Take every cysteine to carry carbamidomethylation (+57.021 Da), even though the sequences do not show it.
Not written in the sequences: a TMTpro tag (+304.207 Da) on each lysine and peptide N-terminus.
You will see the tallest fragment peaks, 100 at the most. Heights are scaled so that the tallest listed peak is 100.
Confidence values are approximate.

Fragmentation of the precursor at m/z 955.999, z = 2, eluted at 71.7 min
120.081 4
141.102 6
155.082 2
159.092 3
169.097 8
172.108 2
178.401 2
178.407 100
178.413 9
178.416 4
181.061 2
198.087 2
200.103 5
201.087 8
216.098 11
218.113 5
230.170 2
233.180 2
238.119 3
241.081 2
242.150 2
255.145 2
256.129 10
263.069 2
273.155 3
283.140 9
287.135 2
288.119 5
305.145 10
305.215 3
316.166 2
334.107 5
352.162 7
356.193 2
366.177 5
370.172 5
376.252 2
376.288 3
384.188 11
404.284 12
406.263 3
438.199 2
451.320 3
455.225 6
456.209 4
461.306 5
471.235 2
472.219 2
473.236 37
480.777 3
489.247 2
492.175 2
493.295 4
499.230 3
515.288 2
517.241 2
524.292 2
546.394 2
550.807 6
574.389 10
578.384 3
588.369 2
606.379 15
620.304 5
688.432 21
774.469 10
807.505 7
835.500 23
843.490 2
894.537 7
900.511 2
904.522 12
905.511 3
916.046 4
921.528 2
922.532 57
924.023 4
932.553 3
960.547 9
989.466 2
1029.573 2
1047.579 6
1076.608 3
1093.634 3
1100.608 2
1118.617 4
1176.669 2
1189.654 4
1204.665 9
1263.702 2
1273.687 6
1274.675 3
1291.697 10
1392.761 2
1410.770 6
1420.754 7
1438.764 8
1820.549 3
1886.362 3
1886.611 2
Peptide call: VGLNFSPGQSFPASQA
Confidence: 99%
Monoisotopic mass: 1909.9859 Da
Intensity explained: 58%
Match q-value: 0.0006
Protein match: Alpha-2-macroglobulin (A2M, Q7SIH1)
Residues: 568-583
Species: Bos taurus
Measured neutral mass: 1909.983 Da
Interpreted peaks:
| m/z | ion |
|---|---|
| 120.081 | Imm-F |
| 141.102 | int(PA-CO) |
| 155.082 | int(PG) |
| 169.097 | int(PA) |
| 198.087 | int(QS-H2O) |
| 200.103 | y2-H2O |
| 201.087 | y2-NH3 |
| 216.098 | int(QS) |
| 218.113 | y2 |
| 238.119 | int(PAS-H2O) |
| 256.129 | int(PAS) |
| 283.140 | int(PGQ) |
| 287.135 | y3-H2O |
| 288.119 | y3-NH3 |
| 305.145 | y3 |
| 305.215 | cleaved tag |
| 316.166 | int(FPA) |
| 370.172 | int(SPGQ) |
| 376.288 | a1 |
| 384.188 | int(PASQ) |
| 404.284 | b1 |
| 455.225 | y5-H2O |
| 456.209 | y5-NH3 |
| 461.306 | b2 |
| 473.236 | y5 |
| 517.241 | int(PGQSF) |
| 546.394 | a3 |
| 574.389 | b3 |
| 620.304 | y6 |
| 688.432 | b4 |
| 807.505 | a5 |
| 835.500 | b5 |
| 894.537 | a6 |
| 904.522 | b6-H2O |
| 905.511 | b6-NH3 |
| 922.532 | b6 |
| 989.466 | y10 |
| 1076.608 | b8 |
| 1176.669 | a9 |
| 1204.665 | b9 |
| 1263.702 | a10 |
| 1273.687 | b10-H2O |
| 1274.675 | b10-NH3 |
| 1291.697 | b10 |
| 1410.770 | a11 |
| 1420.754 | b11-H2O |
| 1438.764 | b11 |

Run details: The analysed material came from Homo sapiens. Sample conditions: strain: HCT116; material: cell lysate; extract: soluble fraction after 48-58 °C heat gradient; multiplexed treatments: water control, O-acetyl-ADP-ribose, ADP-ribose, nicotinamide, NAD, AMP (1 mM each). Proteins were subjected to digestion with trypsin. Setup: Orbitrap Fusion Lumos, HCD.